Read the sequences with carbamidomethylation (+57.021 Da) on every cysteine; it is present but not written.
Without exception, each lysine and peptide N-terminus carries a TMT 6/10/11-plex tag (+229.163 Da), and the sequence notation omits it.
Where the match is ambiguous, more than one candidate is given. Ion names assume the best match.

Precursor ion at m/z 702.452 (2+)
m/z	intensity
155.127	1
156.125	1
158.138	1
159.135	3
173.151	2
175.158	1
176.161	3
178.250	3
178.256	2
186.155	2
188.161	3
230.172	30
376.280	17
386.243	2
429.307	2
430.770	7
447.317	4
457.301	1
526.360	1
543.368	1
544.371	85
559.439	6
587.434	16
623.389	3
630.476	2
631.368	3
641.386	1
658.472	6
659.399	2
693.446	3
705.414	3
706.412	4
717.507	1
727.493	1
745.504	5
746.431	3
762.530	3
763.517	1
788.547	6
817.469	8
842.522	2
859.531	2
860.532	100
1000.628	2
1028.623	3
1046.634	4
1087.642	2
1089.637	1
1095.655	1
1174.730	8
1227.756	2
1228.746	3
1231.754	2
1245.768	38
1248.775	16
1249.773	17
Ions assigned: 376.280 = y1; 447.317 = y2; 544.371 = y3; 659.399 = y4; 746.431 = y5; 817.469 = y6; 587.434 = b1; 658.472 = b2; 745.504 = b3; 860.532 = b4; 430.770 = b4²⁺; 1028.623 = b6; 429.307 = y2-H2O; 526.360 = y3-H2O; 641.386 = y4-H2O; 727.493 = b3-H2O; 842.522 = b4-H2O; 559.439 = a1; 630.476 = a2; 717.507 = a3; 1000.628 = a6; 693.446 = p-H2O²⁺; 230.172 = whole tag
What it could be:
#1 KASDPAK (prob. 99%)
Molecular formula: C54[13C]12H113N12[15N]3O17
Monoisotopic mass: 1402.8752 Da
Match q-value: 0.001
From protein: Putative cell wall binding repeat 2-containing protein (Dhaf_4483, B8FWI6)
Species: Desulfitobacterium hafniense
Precursor neutral mass: 1402.889 Da
Order not fixed by the main ion series: none

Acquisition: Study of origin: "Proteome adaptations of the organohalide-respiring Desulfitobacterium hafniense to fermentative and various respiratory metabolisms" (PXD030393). Sampled organism(s): Desulfitobacterium hafniense DCB-2. Experimental condition: strain: DCB-2; material: cells; extract: OFF-Gel peptide fraction; fraction: 11. Cleaved with trypsin. Acquired on Orbitrap Fusion Lumos with HCD.